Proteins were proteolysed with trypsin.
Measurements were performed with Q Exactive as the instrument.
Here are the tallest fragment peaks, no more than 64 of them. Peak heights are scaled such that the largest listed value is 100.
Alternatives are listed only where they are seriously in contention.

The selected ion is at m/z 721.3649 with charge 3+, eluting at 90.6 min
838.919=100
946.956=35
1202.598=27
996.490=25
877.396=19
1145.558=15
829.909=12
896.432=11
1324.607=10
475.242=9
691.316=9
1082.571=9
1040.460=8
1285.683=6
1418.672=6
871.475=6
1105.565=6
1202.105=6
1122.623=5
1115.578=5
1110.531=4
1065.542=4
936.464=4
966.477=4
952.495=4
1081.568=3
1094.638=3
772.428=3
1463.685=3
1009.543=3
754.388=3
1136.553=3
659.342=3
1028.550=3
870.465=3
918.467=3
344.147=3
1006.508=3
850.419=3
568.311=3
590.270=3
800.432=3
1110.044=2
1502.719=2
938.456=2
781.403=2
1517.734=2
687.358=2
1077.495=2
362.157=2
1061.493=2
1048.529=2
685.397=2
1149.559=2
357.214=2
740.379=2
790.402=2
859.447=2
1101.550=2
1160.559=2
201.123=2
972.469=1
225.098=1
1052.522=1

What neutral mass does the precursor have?
In daltons, 2161.073, from (m/z − 1.00728) × 3.

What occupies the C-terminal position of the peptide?
R, that is, arginine.

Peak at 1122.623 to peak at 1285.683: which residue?
The gap equals 163.060 and corresponds to tyrosine (Y), which has a residue mass of 163.063.

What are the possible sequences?
GIVTDPVRGNLYWTDWNR [confident]

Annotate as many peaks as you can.
- 201.123: internal-VT
- 475.242: y3
- 590.270: y4
- 691.316: y5
- 829.909: y13-H2O(2+)
- 838.919: y13(2+)
- 877.396: y6
- 896.432: y14(2+)
- 946.956: y15(2+)
- 996.490: y16(2+)
- 1009.543: b10
- 1040.460: y7
- 1094.638: a11
- 1122.623: b11
- 1285.683: b12
- 1324.607: y10
- 1463.685: y11-NH3

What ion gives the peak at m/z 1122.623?
m/z 1122.623 is b11: the first 11 residues (GIVTDPVRGNL), charge 1+.